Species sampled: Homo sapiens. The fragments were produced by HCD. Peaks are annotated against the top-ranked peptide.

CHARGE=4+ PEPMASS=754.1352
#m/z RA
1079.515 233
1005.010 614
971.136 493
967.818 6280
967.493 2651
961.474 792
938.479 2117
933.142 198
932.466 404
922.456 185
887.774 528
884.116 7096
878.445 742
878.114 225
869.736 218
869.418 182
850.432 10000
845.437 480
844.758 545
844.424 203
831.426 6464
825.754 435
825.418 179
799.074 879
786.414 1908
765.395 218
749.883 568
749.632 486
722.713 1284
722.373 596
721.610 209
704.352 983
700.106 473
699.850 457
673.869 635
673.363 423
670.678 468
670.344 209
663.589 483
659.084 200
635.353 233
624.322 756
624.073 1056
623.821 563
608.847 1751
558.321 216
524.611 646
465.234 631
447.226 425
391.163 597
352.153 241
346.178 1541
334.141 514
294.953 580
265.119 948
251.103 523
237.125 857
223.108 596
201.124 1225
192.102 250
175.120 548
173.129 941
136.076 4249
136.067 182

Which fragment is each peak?
y1 +R 175.120 | y5 635.353 | y9²⁺ 558.321 | y10²⁺ +T 608.847 | y11²⁺ +E 673.363 | y13²⁺ +PE 786.414 | y13³⁺ 524.611 | y17²⁺ 1005.010 | y17³⁺ 670.344 | y18³⁺ +R 722.373 | y19³⁺ +E 765.395 | y20³⁺ +T 799.074 | y21³⁺ +P 831.426 | y22³⁺ +G 850.432 | y23³⁺ +T 884.116 | y24³⁺ +Y 938.479 | b2 +IS 201.124 | b4 +YT 465.234 | b3-H2O 346.178 | b4-H2O 447.226 | a2 173.129 | prec-H2O⁴⁺ 749.632 | prec-NH3⁴⁺ 749.883 | SY-CO internal 223.108 | YT-CO internal 237.125 | SY internal 251.103 | YT internal 265.119 | SYT-H2O internal 334.141 | SYT internal 352.153 | imm(Y) 136.076 | y17³⁺ iso1 670.678 | y11²⁺ iso1 673.869 | y18³⁺ iso1 722.713

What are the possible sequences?
  ISYTGPTERPPNEPEETPVQRPSLYR 0.99

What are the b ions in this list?
b2 and b4.

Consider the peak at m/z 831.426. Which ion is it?
Peak m/z 831.426 -> y21³⁺: the last 21 residues (PTERPPNEPEETPVQRPSLYR), charge 3+.